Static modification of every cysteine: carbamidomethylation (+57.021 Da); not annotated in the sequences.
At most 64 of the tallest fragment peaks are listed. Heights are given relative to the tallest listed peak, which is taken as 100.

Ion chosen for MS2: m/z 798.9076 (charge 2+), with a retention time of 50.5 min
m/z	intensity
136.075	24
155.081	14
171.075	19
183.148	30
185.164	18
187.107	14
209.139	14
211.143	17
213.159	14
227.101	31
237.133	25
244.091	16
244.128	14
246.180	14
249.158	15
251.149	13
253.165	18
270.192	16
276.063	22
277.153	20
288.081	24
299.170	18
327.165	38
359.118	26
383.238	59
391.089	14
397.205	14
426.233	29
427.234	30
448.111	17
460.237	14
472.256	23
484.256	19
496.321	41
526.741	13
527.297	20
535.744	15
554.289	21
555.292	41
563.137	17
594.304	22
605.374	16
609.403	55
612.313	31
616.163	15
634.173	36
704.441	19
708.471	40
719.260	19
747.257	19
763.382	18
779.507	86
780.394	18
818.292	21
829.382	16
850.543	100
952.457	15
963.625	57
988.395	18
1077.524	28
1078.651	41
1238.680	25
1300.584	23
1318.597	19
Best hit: ADGDCDLAAVILHVK
Probability correct: 0.99
Formula: C68H113N19O23S
Calculated monoisotopic mass: 1595.7977 Da
Precursor error: +1.8 ppm
Share of listed intensity explained: 54%
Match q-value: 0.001
Protein's organism: Homo sapiens
Neutral mass: 1595.801 Da
Fragment annotation:
185.164 internal-VI-CO
209.139 internal-HV-CO
213.159 internal-VI
237.133 internal-HV
244.091 b3
246.180 y2
251.149 internal-LH
276.063 internal-DC
288.081 internal-DGD
359.118 b4
383.238 y3
391.089 internal-DCD
448.111 internal-DGDC
496.321 y4
609.403 y5
616.163 b6-H2O
634.173 b6
708.471 y6
719.260 a7
747.257 b7
763.382 y14++
779.507 y7
818.292 b8
850.543 y8
963.625 y9
988.395 b10
1078.651 y10
1238.680 y11

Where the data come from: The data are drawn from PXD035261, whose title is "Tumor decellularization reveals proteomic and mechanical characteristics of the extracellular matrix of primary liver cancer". The biological source of the sample is Homo sapiens. Peptides were produced with trypsin as the protease. These are HCD spectra acquired on Orbitrap Fusion Lumos.